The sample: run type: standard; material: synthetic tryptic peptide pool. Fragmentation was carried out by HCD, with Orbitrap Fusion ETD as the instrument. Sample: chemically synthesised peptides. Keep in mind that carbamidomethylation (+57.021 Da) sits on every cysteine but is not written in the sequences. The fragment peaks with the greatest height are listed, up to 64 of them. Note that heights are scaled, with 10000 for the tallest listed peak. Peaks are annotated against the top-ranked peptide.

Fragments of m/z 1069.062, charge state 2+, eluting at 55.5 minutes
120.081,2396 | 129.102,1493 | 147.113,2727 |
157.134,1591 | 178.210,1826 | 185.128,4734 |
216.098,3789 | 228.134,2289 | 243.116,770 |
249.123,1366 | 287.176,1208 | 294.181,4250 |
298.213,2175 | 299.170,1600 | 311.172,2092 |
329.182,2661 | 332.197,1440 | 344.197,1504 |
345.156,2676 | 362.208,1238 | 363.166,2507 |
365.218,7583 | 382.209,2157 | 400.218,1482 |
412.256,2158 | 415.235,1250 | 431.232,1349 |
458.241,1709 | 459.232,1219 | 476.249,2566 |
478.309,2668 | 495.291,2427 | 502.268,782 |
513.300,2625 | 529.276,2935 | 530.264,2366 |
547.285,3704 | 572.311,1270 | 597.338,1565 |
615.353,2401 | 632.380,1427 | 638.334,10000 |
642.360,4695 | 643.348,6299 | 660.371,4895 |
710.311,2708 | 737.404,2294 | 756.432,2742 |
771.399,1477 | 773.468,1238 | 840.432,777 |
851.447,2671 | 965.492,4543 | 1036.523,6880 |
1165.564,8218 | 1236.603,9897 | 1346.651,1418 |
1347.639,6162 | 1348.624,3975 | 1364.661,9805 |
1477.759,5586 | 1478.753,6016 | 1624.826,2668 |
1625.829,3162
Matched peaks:
147.113	y1
294.181	y2
365.218	y3
478.309	y4
638.334	y5
737.404	y6
851.447	y7
965.492	y8
1036.523	y9
1165.564	y10
1236.603	y11
1364.661	y12
1477.759	y13
185.128	b2
299.170	b3
400.218	b4
547.285	b5
660.371	b6
129.102	y1-H2O
1346.651	y12-H2O
1347.639	y12-NH3
382.209	b4-H2O
529.276	b5-H2O
530.264	b5-NH3
642.360	b6-H2O
643.348	b6-NH3
756.432	b7-NH3
157.134	a2
632.380	a6
216.098	int(NT)
228.134	int(LN)
249.123	int(TF)
311.172	int(LNT-H2O)
329.182	int(LNT)
332.197	int(IAF)
344.197	int(TFI-H2O)
345.156	int(CIA)
362.208	int(TFI)
363.166	int(NTF)
476.249	int(LNTF)
120.081	imm. F
1348.624	y12-NH3 13C
1478.753	y13 13C
Candidate: ALNTFIIQAEANNVCIAFK
Assignment confidence: confident, 99%
Mods: only the fixed ones | Calculated mass: 2136.1038 Da | Matched intensity: 82% | Bond coverage: 17 of 18 | Observed mass: 2136.109 Da | Termini: one end was not made by the enzyme | Order taken from the database: A1-L2